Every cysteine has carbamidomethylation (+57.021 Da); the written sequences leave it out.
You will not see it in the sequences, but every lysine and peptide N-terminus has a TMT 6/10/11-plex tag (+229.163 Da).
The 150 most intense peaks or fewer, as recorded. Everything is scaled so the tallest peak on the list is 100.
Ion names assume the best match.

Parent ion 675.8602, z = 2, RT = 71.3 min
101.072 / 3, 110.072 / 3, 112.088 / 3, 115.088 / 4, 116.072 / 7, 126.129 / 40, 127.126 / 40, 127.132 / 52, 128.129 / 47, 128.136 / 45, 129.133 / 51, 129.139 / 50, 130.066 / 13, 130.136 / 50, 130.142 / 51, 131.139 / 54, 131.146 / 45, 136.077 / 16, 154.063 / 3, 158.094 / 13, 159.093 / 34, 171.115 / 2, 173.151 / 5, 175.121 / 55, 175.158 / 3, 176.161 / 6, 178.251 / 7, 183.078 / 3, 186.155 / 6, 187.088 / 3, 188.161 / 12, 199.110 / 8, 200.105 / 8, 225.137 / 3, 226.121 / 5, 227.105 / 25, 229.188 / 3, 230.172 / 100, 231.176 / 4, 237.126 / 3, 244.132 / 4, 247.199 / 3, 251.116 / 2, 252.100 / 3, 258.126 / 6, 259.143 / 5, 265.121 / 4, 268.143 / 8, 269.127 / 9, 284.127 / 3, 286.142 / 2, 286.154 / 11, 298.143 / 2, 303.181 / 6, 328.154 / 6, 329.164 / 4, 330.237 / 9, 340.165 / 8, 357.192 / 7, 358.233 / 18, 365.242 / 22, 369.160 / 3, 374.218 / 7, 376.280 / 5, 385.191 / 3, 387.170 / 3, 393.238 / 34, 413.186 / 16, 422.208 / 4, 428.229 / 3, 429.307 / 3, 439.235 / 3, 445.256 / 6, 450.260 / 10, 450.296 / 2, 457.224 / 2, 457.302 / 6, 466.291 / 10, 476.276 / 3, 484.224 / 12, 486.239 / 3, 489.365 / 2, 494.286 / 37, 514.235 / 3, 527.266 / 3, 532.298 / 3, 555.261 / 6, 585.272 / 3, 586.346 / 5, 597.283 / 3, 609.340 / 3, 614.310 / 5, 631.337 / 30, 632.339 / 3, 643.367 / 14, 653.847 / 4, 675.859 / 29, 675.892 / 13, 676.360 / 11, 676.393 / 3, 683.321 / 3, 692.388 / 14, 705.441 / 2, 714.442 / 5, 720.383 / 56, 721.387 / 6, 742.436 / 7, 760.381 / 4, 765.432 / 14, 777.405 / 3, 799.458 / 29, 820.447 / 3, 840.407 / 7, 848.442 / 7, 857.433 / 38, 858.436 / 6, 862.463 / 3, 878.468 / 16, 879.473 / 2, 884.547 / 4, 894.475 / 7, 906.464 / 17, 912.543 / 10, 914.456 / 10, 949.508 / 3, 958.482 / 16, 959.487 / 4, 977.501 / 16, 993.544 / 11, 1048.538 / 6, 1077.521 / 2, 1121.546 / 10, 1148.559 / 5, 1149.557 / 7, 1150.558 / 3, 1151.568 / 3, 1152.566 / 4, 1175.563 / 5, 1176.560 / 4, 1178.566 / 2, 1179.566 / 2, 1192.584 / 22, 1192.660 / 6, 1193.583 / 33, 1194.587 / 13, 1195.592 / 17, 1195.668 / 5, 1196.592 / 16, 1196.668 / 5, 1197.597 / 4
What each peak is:
y1 +R 175.121
y2 +Q 303.181
y3 +A 374.218
y4 +A 445.256
y5 +W 631.337
y6 +E 760.381
y7 +P 857.433
y8 +T 958.482
b1 +Y 393.238
b2 +T 494.286
b4 +PE 720.383
b5 +W 906.464
b6 +A 977.501
b7 +A 1048.538
y1-NH3 158.094
y2-NH3 286.154
y3-NH3 357.192
y4-NH3 428.229
y5-NH3 614.310
y7-NH3 840.407
b2-H2O 476.276
a1 365.242
a2 466.291
a4 692.388
a5 878.468
a6 949.508
precursor 2+ 675.859
int. TP-CO 171.115
int. TP 199.110
int. AQ 200.105
int. PE 227.105
int. WA 258.126
int. TPE 328.154
int. WAA 329.164
int. EWA-H2O 369.160
int. EWA 387.170
int. PEW 413.186
int. WAAQ 457.224
int. PEWA 484.224
int. TPEW 514.235
int. PEWAA 555.261
int. PEWAAQ 683.321
immonium Q 101.072
immonium R-NH3 112.088
immonium Y 136.077
immonium W 159.093
whole tag 230.172
reporter ion 126.129
reporter ion 127.126
reporter ion 127.132
reporter ion 128.129
reporter ion 128.136
reporter ion 129.133
reporter ion 129.139
reporter ion 130.136
reporter ion 130.142
reporter ion 131.139
reporter ion 131.146
whole tag isotope 231.176
y5 isotope 632.339
precursor 2+ isotope 676.360
b4 isotope 721.387
y7 isotope 858.436
a5 isotope 879.473
y8 isotope 959.487
Candidates, best first:
#1 YTPEWAAQR - 99%
Modified residues: only the fixed ones | Monoisotopic mass: 1349.6931 Da | Mass error: +9.4 ppm | Species: Desulfitobacterium hafniense | Neutral mass: 1349.706 Da | Order not shown by the fragments: none
Probable second peptide in the scan: QVEGVGLYTR (2+), giving y3 439.235, b2 457.302, b3 586.346, y5 609.340, b4 643.367, b5 742.436, y7 765.432, b6 799.458, y8 894.475, b7 912.543, y9 993.544

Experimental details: Organism(s): Desulfitobacterium hafniense DCB-2. Recorded for this sample: strain: DCB-2; material: cells; extract: OFF-Gel peptide fraction; fraction: 07. Cleavage enzyme: trypsin. Mass spectrometer Orbitrap Fusion Lumos, fragmentation HCD.